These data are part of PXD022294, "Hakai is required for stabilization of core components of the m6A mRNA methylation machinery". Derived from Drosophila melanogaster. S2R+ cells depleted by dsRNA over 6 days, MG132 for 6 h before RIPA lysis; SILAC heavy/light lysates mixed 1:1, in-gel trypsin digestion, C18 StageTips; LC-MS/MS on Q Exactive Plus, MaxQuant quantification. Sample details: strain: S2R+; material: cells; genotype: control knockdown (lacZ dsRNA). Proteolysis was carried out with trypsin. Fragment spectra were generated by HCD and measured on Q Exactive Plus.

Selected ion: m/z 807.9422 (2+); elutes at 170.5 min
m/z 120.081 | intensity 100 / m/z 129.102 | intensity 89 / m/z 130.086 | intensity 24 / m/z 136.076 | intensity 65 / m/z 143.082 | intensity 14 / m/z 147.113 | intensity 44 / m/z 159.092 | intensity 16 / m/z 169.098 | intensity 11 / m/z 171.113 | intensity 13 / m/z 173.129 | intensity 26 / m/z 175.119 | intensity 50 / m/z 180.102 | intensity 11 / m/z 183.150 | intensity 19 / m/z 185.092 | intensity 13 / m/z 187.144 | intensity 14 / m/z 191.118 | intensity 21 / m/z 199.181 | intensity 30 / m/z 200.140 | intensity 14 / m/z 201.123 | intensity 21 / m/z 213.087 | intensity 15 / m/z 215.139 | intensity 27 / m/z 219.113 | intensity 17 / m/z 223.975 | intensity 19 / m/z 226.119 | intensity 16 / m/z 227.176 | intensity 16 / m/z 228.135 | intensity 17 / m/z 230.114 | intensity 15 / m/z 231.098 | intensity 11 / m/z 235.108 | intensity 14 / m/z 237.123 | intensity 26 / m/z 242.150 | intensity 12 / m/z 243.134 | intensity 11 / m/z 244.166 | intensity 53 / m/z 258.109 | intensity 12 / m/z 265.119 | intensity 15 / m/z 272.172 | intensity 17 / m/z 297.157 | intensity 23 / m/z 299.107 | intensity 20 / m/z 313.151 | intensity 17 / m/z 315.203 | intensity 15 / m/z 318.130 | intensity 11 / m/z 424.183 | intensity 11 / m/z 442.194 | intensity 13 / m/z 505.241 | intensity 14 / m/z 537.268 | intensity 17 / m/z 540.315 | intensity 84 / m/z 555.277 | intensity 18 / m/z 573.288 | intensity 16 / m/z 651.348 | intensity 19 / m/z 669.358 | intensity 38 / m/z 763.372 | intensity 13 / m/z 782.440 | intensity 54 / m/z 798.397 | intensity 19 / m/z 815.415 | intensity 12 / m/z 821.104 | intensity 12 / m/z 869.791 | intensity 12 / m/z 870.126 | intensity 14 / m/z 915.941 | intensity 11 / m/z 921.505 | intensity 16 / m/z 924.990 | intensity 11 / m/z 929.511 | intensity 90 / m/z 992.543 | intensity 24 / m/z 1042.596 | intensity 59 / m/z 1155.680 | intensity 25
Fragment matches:
147.113 → y_1 +K
244.166 → y_2 +P
315.203 → y_3 +A
540.315 → y_5 +PQ
669.358 → y_6 +E
782.440 → y_7 +L
929.511 → y_8 +F
1042.596 → y_9 +L
1155.680 → y_10 +L
143.082 → b_2 +AA
230.114 → b_3 +S
573.288 → b_6 +TEL
129.102 → y_1-H2O
130.086 → y_1-NH3
651.348 → y_6-H2O
313.151 → b_4-H2O
442.194 → b_5-H2O
555.277 → b_6-H2O
169.098 → internal-AP
199.181 → internal-LL-CO
213.087 → internal-TE-H2O
215.139 → internal-EL-CO
226.119 → internal-PQ
227.176 → internal-LL
231.098 → internal-TE
243.134 → internal-EL
297.157 → internal-PQA
318.130 → internal-STE
120.081 → Imm-F
ID: AASTELLFLEPQAPK (very high, 99%)
Molecular formula: C74H119N17O23 | Mass error: +2.1 ppm | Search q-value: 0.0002 | Order taken from the database: T4-E5, P11-Q12